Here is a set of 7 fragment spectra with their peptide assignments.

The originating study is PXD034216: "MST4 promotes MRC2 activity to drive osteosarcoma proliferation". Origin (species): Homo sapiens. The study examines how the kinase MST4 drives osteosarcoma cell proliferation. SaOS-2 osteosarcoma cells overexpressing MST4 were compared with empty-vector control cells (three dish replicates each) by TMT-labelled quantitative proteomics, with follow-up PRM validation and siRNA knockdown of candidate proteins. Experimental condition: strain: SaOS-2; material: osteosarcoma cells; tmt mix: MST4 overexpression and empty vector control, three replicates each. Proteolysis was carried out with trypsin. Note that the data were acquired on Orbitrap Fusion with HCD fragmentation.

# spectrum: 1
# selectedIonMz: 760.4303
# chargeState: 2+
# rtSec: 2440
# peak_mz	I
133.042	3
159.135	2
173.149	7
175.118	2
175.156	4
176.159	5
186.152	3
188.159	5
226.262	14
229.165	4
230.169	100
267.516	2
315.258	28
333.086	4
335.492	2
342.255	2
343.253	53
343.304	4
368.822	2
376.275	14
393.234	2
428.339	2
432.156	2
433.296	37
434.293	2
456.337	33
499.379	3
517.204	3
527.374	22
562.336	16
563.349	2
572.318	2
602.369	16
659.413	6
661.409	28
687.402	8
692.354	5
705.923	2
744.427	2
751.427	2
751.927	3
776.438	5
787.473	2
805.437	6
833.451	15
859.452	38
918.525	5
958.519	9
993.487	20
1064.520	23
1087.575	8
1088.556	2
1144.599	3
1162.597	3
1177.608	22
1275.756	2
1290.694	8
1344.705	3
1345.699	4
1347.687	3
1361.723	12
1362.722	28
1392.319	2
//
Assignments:
ion	m/z
y1	376.275
y2	433.296
y3	562.336
y4	661.409
y5	776.438
y6	833.451
y7	993.487
y8	1064.520
y9	1177.608
b1	343.253
b2	456.337
b3	527.374
b4	687.402
b5	744.427
b6	859.452
b7	958.519
b8	1087.575
a1	315.258
a2	428.339
a3	499.379
a4	659.413
parent-H2O(2+)	751.427
internal C[Carbamidomethyl]GD	333.086
internal C[Carbamidomethyl]GDV	432.156
immonium C(cam)	133.042
cleaved tag	230.169
parent-H2O(2+)+i	751.927
Call: [TMT6plex]-LLAC[Carbamidomethyl]GDVEGK[TMT6plex], probability 0.99
Modifications: a TMT 6/10/11-plex tag on the N-terminus, carbamidomethylation on C4 and a TMT 6/10/11-plex tag on K10
Mass error: -1.4 ppm
Explained intensity: 74%
Protein's organism: Homo sapiens
Precursor neutral mass: 1518.846 Da

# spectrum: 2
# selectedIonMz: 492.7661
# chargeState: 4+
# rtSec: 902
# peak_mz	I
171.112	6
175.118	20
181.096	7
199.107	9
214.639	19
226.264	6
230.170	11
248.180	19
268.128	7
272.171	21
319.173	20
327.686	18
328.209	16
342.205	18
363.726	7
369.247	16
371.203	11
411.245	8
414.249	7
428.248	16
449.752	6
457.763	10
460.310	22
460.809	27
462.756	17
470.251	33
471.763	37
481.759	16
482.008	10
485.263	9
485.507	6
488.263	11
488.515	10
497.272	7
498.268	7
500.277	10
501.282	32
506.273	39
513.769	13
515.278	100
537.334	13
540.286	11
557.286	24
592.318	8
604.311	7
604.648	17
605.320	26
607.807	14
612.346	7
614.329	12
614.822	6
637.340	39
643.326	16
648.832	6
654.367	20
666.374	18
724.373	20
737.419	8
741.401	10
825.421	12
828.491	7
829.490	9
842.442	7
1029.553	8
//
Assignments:
ion	m/z
y1	175.118
y2	272.171
y3(2+)	214.639
y5	654.367
y5(2+)	327.686
y6	741.401
y6(2+)	371.203
y7	842.442
y8(2+)	470.251
y9(2+)	513.769
y10(2+)	557.286
y11(2+)	607.807
y12(2+)	643.326
b4(2+)	342.205
b6(2+)	428.248
b7(2+)	471.763
b8	1029.553
b8(2+)	515.278
b10(2+)	614.329
y3-NH3	411.245
y4-NH3	540.286
y5-NH3	637.340
y5-NH3(2+)	319.173
y6-NH3	724.373
y7-NH3	825.421
b3-NH3	537.334
b4-NH3	666.374
b5-NH3	737.419
b7-H2O(2+)	462.756
b8-H2O(2+)	506.273
b10-H2O(2+)	605.320
parent-H2O(4+)	488.263
internal PT-CO	171.112
internal PT-H2O	181.096
internal PT	199.107
cleaved tag	230.170
parent-H2O(4+)+i	488.515
Call: [TMT6plex]-RPAEATSSPTSPERPR, probability 0.99
Modifications: a TMT 6/10/11-plex tag on the N-terminus
Mass error: -1.7 ppm
Explained intensity: 70%
Protein's organism: Homo sapiens
Precursor neutral mass: 1967.035 Da

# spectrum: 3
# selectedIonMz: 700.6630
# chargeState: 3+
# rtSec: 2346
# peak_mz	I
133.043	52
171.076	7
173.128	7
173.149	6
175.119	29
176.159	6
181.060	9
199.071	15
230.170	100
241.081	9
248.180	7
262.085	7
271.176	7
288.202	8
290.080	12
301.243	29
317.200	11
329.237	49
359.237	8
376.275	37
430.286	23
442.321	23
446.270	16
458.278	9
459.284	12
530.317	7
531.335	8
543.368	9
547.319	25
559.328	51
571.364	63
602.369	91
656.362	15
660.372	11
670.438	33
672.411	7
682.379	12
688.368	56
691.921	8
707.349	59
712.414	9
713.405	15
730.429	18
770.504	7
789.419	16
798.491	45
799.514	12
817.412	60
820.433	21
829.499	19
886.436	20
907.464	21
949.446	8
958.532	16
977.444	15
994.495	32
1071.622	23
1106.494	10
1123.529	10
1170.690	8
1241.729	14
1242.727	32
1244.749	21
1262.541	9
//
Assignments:
ion	m/z
y1	175.119
y2	288.202
y3	359.237
y4	446.270
y5	547.319
y6	707.349
y7	820.433
y8	907.464
y9	994.495
y10	1123.529
b1	317.200
b2	430.286
b3	559.328
b4	688.368
b5	817.412
b6	977.444
b7	1106.494
y2-NH3	271.176
b9-H2O	1262.541
a3	531.335
a4	660.372
a5	789.419
a6	949.446
immonium C(cam)	133.043
cleaved tag	230.170
Call: [TMT6plex]-SLEEEC[Carbamidomethyl]ESSLC[Carbamidomethyl]TSALR, probability 0.99
Modifications: a TMT 6/10/11-plex tag on the N-terminus, carbamidomethylation on C6 and carbamidomethylation on C11
Mass error: -2.0 ppm
Explained intensity: 47%
Protein's organism: Homo sapiens
Precursor neutral mass: 2098.967 Da

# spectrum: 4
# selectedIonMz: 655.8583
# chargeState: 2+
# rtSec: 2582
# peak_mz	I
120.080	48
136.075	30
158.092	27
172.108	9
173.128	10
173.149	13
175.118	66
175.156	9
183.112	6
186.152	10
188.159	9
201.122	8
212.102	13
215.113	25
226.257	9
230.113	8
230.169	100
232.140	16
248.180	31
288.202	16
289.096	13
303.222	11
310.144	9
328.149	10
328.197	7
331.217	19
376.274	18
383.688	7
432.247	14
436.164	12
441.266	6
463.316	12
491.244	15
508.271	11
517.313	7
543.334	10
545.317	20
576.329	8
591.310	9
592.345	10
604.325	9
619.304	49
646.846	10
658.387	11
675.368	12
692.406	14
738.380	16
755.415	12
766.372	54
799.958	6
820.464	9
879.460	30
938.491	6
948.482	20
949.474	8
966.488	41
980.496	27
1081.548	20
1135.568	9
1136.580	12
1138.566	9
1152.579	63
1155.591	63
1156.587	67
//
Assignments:
ion	m/z
y1	175.118
y2	232.140
y6	692.406
y7	820.464
y8	980.496
b1	331.217
b2	491.244
b3	619.304
b4	766.372
b5	879.460
b6	966.488
y1-NH3	158.092
y2-NH3	215.113
y3-NH3	328.197
b6-H2O	948.482
a1	303.222
a3	591.310
a4	738.380
a6	938.491
parent-H2O(2+)	646.846
internal LS-CO	173.128
internal LS-H2O	183.112
internal LS	201.122
internal C[Carbamidomethyl]Q	289.096
internal C[Carbamidomethyl]QF	436.164
immonium F	120.080
cleaved tag	230.169
Call: [TMT6plex]-TC[Carbamidomethyl]QFLSIGR, probability 0.99
Modifications: a TMT 6/10/11-plex tag on the N-terminus and carbamidomethylation on C2
Mass error: +0.4 ppm
Explained intensity: 53%
Protein's organism: Homo sapiens
Precursor neutral mass: 1309.702 Da

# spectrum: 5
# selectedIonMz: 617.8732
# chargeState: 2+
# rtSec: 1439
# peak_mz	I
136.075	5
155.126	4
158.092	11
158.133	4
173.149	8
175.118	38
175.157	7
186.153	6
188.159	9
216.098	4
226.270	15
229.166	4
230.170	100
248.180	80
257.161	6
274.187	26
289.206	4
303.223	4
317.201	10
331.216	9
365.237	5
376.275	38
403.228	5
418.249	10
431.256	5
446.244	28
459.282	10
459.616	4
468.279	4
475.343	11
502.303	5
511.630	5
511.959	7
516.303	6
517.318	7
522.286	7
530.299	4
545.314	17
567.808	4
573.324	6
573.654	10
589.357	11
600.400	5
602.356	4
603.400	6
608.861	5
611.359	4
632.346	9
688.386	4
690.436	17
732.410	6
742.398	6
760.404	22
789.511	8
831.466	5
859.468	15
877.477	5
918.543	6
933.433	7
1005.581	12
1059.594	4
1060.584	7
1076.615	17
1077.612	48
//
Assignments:
ion	m/z
y1	376.275
y2	475.343
y3	603.400
y4	690.436
y5	789.511
y6	918.543
b1	317.201
b2	446.244
b3	545.314
b4	632.346
b5	760.404
b6	859.468
b5-H2O	742.398
a1	289.206
a2	418.249
a3	517.318
a5	732.410
parent-H2O(2+)	608.861
cleaved tag	230.170
Call: [TMT6plex]-SEVSQVK[TMT6plex], probability 0.99
Modifications: a TMT 6/10/11-plex tag on the N-terminus and a TMT 6/10/11-plex tag on K7
Mass error: -1.3 ppm
Explained intensity: 41%
Precursor neutral mass: 1233.732 Da

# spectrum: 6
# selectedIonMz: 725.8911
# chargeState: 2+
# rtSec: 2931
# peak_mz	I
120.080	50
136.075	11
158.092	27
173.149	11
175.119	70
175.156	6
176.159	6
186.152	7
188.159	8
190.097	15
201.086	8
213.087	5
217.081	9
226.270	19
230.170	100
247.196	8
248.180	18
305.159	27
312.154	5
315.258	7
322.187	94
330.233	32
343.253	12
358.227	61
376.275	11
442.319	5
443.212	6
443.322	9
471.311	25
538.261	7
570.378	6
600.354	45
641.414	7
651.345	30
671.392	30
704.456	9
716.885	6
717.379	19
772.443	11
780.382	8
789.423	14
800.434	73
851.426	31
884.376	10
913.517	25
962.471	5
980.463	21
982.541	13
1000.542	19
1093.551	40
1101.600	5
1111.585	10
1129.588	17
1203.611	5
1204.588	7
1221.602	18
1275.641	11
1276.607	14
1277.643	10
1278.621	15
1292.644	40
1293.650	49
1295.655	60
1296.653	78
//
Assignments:
ion	m/z
y1	175.119
y2	322.187
y4	538.261
y5	651.345
y6	780.382
y7	851.426
y8	980.463
y9	1093.551
b1	358.227
b2	471.311
b3	600.354
b4	671.392
b5	800.434
b6	913.517
b7	1000.542
b8	1129.588
y1-NH3	158.092
y2-NH3	305.159
b7-H2O	982.541
b8-H2O	1111.585
a1	330.233
a5	772.443
a8	1101.600
parent-H2O(2+)	716.885
parent-NH3(2+)	717.379
internal EA	201.086
internal SE	217.081
internal LEAE	443.212
immonium F	120.080
cleaved tag	230.170
Call: [TMT6plex]-QLEAELSEFR, probability 0.99
Modifications: a TMT 6/10/11-plex tag on the N-terminus
Mass error: +0.7 ppm
Explained intensity: 64%
Protein's organism: Homo sapiens
Precursor neutral mass: 1449.768 Da

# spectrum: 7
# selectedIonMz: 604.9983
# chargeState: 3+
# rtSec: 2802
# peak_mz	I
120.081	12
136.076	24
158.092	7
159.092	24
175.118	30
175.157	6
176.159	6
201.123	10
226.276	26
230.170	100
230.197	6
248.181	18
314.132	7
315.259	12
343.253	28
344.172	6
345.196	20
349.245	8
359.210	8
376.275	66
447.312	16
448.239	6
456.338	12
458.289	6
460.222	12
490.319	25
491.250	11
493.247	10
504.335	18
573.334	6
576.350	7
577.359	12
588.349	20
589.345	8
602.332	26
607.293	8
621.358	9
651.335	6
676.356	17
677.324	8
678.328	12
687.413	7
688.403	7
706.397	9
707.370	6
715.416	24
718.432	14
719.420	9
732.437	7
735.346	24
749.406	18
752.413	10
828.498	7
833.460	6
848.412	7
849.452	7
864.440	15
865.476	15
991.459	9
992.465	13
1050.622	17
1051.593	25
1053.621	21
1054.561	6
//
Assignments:
ion	m/z
y1	376.275
y2	504.335
y4	732.437
b2	448.239
b4	676.356
y4-NH3	715.416
y5-NH3	828.498
immonium Y	136.076
cleaved tag	230.170
Call: [TMT6plex]-AM[Oxidation]VEYEIDLQK[TMT6plex], probability 0.98
Modifications: a TMT 6/10/11-plex tag on the N-terminus, oxidation on M2 and a TMT 6/10/11-plex tag on K11
Mass error: -0.8 ppm
Explained intensity: 28%
Protein's organism: Homo sapiens
Precursor neutral mass: 1811.973 Da